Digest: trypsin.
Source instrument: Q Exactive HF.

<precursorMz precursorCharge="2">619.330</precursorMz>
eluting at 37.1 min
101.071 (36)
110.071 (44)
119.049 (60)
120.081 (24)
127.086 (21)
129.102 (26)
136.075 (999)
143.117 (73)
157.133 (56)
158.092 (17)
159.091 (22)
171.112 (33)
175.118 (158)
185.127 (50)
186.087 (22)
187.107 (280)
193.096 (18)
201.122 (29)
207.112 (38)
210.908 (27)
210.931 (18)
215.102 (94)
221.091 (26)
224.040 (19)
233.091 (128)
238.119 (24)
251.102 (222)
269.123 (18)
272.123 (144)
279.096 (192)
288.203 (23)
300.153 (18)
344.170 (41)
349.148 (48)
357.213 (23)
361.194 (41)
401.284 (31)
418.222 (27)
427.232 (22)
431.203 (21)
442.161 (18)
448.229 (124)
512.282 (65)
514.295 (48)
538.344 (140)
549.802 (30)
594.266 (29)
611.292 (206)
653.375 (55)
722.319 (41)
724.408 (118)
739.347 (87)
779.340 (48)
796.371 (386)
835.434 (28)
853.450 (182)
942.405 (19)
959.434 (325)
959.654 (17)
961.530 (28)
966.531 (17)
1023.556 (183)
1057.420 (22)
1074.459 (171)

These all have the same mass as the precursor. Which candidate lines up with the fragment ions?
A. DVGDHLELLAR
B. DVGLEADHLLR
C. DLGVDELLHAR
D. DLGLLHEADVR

Answer B: DVGLEADHLLR. Per candidate, the matched b and y ions number 6 for A, 13 for B, 3 for C and 1 for D.

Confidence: confident
Explained peaks: 110.071: imm. H, 158.092: y1-NH3, 175.118: y1, 187.107: a2, 215.102: b2, 272.123: b3, 288.203: y2, 300.153: GLE internal, 401.284: y3, 418.222: y7-H2O²⁺, 427.232: y7²⁺, 512.282: y9²⁺, 538.344: y4, 653.375: y5, 724.408: y6, 835.434: y7-H2O, 853.450: y7, 966.531: y8, 1023.556: y9
Looks chimeric with: YDYGQYSWR/2 at m/z 619.27, with 279.096: b2, 442.161: b3, 448.229: y3, 611.292: y4, 739.347: y5, 796.371: y6, 959.434: y7, 1074.459: y8